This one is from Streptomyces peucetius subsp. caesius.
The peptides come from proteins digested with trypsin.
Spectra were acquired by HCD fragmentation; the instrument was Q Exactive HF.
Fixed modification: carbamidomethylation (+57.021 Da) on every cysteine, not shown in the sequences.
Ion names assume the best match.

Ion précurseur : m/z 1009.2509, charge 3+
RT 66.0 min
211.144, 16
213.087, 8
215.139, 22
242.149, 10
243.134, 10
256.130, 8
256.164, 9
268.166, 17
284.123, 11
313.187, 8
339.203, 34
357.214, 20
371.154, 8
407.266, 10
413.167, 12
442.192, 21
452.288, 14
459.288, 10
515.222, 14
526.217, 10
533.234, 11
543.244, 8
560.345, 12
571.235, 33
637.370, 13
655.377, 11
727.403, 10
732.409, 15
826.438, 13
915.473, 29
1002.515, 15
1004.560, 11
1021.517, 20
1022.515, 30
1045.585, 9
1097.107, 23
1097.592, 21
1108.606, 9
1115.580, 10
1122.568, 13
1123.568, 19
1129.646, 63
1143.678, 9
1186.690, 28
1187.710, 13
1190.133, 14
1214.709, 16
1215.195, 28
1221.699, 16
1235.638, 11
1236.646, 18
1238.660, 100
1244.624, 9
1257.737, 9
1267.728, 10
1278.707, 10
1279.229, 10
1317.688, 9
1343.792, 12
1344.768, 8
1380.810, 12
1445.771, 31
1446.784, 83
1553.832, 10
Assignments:
mz,ion
459.288,y4
560.345,y5 +T
915.473,y8 +PEE
1002.515,y9 +S
1115.580,y10 +L
1244.624,y11 +E
1553.832,y14 +PLV
1045.585,y19++
1129.646,y21++ +PA
1214.709,y23++ +GL
1278.707,y24++ +Q
256.164,b3 +AAL
357.214,b4 +T
655.377,b7 +LQG
1097.592,y10-H2O
339.203,b4-H2O
452.288,b5-H2O
637.370,b7-H2O
1186.690,b13-NH3
268.166,int(GLP)
313.187,int(AQL)
Proposed peptide: AALTLQGLPAGPLRLPLVELSPEETAQLK (prob. 0.99)
Monoisotopic mass: 3024.7223 Da
Error: +2.8 ppm
Intensity explained: 32%
Bonds covered: 14 of 28
Protein's organism: Streptomyces peucetius
Precursor neutral mass: 3024.731 Da
Residues whose order the peaks leave open: A1-L3, P9-A10, G11-L15, P16-V18, P22-E24, A26-K29